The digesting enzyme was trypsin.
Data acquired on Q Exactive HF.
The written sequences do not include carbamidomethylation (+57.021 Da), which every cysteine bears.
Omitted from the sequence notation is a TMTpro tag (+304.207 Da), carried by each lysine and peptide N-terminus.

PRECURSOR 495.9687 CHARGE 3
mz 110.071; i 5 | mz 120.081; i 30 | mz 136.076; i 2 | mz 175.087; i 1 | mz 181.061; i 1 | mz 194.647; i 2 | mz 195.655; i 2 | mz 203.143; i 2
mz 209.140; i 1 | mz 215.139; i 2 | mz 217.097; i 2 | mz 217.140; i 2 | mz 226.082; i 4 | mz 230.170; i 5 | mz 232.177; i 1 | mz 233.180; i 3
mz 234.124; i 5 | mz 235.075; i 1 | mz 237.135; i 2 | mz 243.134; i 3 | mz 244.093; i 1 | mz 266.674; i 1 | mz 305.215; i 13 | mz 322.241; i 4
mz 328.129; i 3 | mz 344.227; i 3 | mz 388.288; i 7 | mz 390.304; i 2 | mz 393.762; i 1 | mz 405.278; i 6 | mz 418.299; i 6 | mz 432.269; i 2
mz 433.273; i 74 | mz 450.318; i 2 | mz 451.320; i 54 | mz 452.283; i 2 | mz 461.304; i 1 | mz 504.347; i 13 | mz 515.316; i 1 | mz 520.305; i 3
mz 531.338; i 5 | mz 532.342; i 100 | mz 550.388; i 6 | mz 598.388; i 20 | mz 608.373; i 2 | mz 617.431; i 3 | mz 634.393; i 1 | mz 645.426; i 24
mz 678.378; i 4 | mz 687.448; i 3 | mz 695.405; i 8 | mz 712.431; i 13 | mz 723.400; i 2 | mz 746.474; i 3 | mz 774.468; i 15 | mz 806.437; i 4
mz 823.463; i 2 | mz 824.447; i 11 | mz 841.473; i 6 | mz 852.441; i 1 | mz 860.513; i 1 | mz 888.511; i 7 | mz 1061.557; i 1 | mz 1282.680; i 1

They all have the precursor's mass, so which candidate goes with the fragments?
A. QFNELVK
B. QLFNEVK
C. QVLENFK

C, namely QVLENFK.

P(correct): 99%
Peak assignments: Imm-F (120.081), int LE-CO (215.139), int EN-H2O (226.082), int LE (243.134), int EN (244.093), whole tag (305.215), a1 (405.278), b1 (433.273), y1 (451.320), a2 (504.347), b2-NH3 (515.316), b2 (532.342), y2 (598.388), a3 (617.431), b3 (645.426), y3-NH3 (695.405), y3 (712.431), a4 (746.474), b4 (774.468), y4-H2O (823.463), y4-NH3 (824.447), y4 (841.473), a5 (860.513), b5 (888.511)